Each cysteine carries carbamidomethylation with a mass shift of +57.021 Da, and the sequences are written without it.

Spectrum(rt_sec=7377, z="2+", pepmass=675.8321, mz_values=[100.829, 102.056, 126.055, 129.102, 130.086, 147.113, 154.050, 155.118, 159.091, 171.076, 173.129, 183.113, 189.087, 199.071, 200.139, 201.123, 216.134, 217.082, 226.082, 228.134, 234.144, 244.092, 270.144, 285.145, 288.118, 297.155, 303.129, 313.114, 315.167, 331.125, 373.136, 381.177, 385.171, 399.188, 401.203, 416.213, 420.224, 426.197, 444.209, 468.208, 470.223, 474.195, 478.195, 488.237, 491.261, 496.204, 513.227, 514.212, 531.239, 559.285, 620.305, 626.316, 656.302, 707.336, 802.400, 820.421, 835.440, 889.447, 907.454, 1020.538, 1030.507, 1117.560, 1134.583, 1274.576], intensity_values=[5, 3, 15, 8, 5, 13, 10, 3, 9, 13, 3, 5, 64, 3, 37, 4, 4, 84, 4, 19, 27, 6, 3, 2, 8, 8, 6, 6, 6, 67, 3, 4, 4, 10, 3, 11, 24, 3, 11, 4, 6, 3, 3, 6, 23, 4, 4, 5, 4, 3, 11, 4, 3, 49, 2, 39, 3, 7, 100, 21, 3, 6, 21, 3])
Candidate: SENLSLSEAWSK (prob. 0.99)
PTMs: none | Theoretical neutral mass: 1349.6463 Da | Precursor mass error: +2.5 ppm | Share of listed intensity explained: 87% | Cleavages seen: 10 of 11 | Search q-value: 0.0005 | Precursor neutral mass: 1349.650 Da | Residues the ladder does not order: S1-E2
Matched peaks: 102.06 (immonium E) | 129.10 (y1-H2O) | 130.09 (y1-NH3) | 147.11 (y1) | 159.09 (immonium W) | 173.13 (int. LS-CO) | 183.11 (int. LS-H2O) | 189.09 (a2) | 199.07 (b2-H2O) | 200.14 (int. NL-CO) | 201.12 (int. LS) | 216.13 (y2-H2O) | 217.08 (b2) | 226.08 (int. EN-H2O) | 228.13 (int. NL) | 234.14 (y2) | 244.09 (int. EN) | 288.12 (int. SEA) | 297.16 (int. NLS-H2O) | 303.13 (a3) | 313.11 (b3-H2O) | 315.17 (int. NLS) | 331.13 (b3) | 401.20 (int. LSEA) | 416.21 (a4) | 420.22 (y3) | 426.20 (b4-H2O) | 444.21 (b4) | 474.20 (int. SEAW) | 491.26 (y4) | 513.23 (b5-H2O) | 514.21 (b5-NH3) | 531.24 (b5) | 559.29 (y10-NH3 2+) | 620.31 (y5) | 626.32 (b6-H2O) | 707.34 (y6) | 820.42 (y7) | 889.45 (y8-H2O) | 907.45 (y8) | 1020.54 (y9) | 1117.56 (y10-NH3) | 1134.58 (y10)

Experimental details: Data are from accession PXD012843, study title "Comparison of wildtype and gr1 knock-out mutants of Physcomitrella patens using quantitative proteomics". Sampled organism(s): Physcomitrium patens. Sample conditions: material: protonema; treatment: high light; time: 1 h; mixed genotypes: wild type background (plastid roGFP2 sensor line) and gr1 knockout. Digestion was done with trypsin. Fragmentation: HCD; instrument: Q Exactive.